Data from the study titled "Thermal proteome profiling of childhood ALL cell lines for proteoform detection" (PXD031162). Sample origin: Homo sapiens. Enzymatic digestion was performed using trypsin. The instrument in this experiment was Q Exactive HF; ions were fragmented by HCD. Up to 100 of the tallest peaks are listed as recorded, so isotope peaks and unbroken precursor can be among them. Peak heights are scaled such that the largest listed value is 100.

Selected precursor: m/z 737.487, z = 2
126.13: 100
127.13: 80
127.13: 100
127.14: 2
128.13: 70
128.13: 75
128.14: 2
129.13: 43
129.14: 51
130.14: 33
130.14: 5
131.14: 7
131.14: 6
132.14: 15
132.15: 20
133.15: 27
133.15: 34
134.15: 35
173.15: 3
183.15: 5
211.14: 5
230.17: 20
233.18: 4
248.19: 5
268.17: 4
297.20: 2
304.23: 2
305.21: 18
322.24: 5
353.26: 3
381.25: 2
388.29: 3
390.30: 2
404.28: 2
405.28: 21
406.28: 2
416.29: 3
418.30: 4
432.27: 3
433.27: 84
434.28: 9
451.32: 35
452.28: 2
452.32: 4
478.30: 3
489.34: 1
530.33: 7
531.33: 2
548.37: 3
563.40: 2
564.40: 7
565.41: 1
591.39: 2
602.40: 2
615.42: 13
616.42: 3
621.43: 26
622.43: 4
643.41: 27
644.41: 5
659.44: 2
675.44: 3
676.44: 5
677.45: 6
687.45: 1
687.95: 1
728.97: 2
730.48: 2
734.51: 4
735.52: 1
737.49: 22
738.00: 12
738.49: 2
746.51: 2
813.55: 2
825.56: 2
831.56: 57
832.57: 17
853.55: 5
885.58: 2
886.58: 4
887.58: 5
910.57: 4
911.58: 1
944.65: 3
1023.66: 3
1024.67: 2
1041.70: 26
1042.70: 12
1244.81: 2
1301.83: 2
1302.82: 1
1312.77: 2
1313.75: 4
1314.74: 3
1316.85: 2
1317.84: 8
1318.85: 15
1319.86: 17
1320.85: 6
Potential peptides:
* (tmtpro)-QPLPLGLK(tmtpro) (0.90)
* (tmtpro)-QPLPLGIK(tmtpro) (0.10)
PTMs: a TMTpro tag on the N-terminus and a TMTpro tag on K8
Elemental formula: C57[13C]14H122N12[15N]4O16
Observed mass: 1472.959 Da
Order not shown by the fragments: none
Peak labels for the leading candidate: 126.13 is reporter ion, 127.13 is reporter ion, 127.13 is reporter ion, 127.14 is reporter ion, 128.13 is reporter ion, 128.13 is reporter ion, 128.14 is reporter ion, 129.13 is reporter ion, 129.14 is reporter ion, 130.14 is reporter ion, 130.14 is reporter ion, 131.14 is reporter ion, 131.14 is reporter ion, 132.14 is reporter ion, 132.15 is reporter ion, 133.15 is reporter ion, 133.15 is reporter ion, 134.15 is reporter ion, 183.15 is internal PL-CO, 211.14 is internal PL, 268.17 is internal PLG, 305.21 is cleaved tag, 381.25 is internal LPLG, 405.28 is a1, 406.28 is a1 isotope, 416.29 is y5^2, 433.27 is b1, 434.28 is b1 isotope, 451.32 is y1, 452.32 is y1 isotope, 478.30 is internal PLPLG, 530.33 is b2, 531.33 is b2 isotope, 564.40 is y2, 565.41 is y2 isotope, 591.39 is internal PLPLGL, 615.42 is a3, 616.42 is a3 isotope, 621.43 is y3, 622.43 is y3 isotope, 643.41 is b3, 644.41 is b3 isotope, 728.97 is p-NH3^2, 734.51 is y4, 735.52 is y4 isotope, 737.49 is p^2, 738.00 is p^2 isotope, 738.49 is p^2 2nd isotope, 825.56 is a5, 831.56 is y5, 832.57 is y5 isotope, 853.55 is b5, 910.57 is b6, 911.58 is b6 isotope, 944.65 is y6, 1023.66 is b7, 1024.67 is b7 isotope, 1041.70 is y7, 1042.70 is y7 isotope